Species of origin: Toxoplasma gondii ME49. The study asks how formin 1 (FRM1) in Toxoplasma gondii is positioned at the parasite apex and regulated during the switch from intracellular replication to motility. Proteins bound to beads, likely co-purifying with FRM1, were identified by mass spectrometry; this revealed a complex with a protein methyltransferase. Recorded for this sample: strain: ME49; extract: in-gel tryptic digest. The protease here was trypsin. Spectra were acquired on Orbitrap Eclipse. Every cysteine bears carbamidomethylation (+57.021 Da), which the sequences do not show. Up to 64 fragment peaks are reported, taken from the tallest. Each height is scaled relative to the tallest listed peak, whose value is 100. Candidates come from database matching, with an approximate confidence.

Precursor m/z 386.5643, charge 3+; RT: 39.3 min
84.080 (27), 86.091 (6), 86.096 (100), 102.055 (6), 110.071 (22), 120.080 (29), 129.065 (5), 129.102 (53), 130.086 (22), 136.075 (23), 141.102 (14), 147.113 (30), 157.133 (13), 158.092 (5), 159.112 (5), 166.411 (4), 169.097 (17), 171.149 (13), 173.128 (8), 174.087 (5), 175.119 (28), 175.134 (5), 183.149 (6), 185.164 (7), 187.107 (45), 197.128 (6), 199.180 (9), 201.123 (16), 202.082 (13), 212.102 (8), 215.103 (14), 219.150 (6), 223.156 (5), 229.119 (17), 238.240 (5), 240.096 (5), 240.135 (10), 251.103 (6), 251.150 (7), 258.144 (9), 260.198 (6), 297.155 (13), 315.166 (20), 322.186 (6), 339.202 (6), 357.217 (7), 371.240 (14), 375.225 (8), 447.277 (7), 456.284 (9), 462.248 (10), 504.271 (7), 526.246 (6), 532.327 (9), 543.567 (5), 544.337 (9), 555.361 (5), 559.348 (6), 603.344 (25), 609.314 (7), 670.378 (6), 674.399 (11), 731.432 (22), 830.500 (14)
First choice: IDVVKVEVEK (0.99)
Modifications: none
Theoretical neutral mass: 1156.6703 Da
Precursor mass error: +0.6 ppm
Matched intensity: 40%
Bonds covered: 6 of 9
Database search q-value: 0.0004
Protein's organism: Toxoplasma gondii
Precursor neutral mass: 1156.671 Da
Residues the ladder does not order: I1-D2, K5-V6, V8-E9
Assigned peaks:
84.080 27 imm K-NH3
86.091 6 n/a
86.096 100 imm L/I
102.055 6 imm E
110.071 22 n/a
120.080 29 n/a
129.065 5 n/a
129.102 53 y1-H2O
130.086 22 y1-NH3
136.075 23 n/a
141.102 14 n/a
147.113 30 y1
157.133 13 n/a
158.092 5 n/a
159.112 5 n/a
166.411 4 n/a
169.097 17 n/a
171.149 13 n/a
173.128 8 n/a
174.087 5 n/a
175.119 28 n/a
175.134 5 n/a
183.149 6 n/a
185.164 7 n/a
187.107 45 n/a
197.128 6 n/a
199.180 9 n/a
201.123 16 a2
202.082 13 n/a
212.102 8 n/a
215.103 14 n/a
219.150 6 n/a
223.156 5 n/a
229.119 17 b2
238.240 5 n/a
240.096 5 n/a
240.135 10 n/a
251.103 6 n/a
251.150 7 n/a
258.144 9 y2-H2O
260.198 6 n/a
297.155 13 n/a
315.166 20 n/a
322.186 6 n/a
339.202 6 n/a
357.217 7 y3-H2O
371.240 14 n/a
375.225 8 y3
447.277 7 n/a
456.284 9 y8-H2O++
462.248 10 n/a
504.271 7 y4
526.246 6 n/a
532.327 9 n/a
543.567 5 n/a
544.337 9 n/a
555.361 5 n/a
559.348 6 n/a
603.344 25 n/a
609.314 7 n/a
670.378 6 n/a
674.399 11 n/a
731.432 22 y6
830.500 14 y7